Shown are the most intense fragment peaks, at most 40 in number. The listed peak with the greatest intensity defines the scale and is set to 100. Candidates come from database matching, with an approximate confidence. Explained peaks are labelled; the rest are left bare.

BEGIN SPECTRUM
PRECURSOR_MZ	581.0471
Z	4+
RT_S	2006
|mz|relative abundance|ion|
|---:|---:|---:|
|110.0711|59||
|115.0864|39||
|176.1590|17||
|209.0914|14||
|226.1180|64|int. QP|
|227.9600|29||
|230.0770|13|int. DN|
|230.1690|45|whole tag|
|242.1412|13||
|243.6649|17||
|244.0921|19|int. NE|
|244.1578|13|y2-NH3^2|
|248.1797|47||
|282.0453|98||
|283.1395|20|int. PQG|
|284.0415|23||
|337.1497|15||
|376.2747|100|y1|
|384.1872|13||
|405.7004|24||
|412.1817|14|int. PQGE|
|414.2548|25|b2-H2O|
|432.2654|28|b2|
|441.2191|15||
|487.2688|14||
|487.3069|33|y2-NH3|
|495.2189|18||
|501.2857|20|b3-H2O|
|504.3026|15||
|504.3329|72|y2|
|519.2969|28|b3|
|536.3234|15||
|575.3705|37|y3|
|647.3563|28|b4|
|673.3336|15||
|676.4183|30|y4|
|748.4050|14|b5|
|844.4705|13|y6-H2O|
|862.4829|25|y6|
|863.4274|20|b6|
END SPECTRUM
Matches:
  [TMT6plex]-TTSQTDNEQPQGETAQK[TMT6plex]: 99%
Modified residues: a TMT 6/10/11-plex tag on the N-terminus and a TMT 6/10/11-plex tag on K17
Monoisotopic mass: 2320.1548 Da
Bonds covered: 10 of 16
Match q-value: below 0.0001
Order not fixed by the main ion series: T1-T2, N7-Q11, G12-E13

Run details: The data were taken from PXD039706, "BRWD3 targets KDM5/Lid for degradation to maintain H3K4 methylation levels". Material from Drosophila melanogaster was analysed. Sample details: material: embryos; time: 18-24 h after egg laying; extract: anti-HA immunoprecipitation; mixed conditions: BRWD3-HA IP and Oregon-R control IP, 3 replicates each. The peptides result from digestion with trypsin. For these measurements the instrument was Orbitrap Fusion and fragmentation was done by HCD.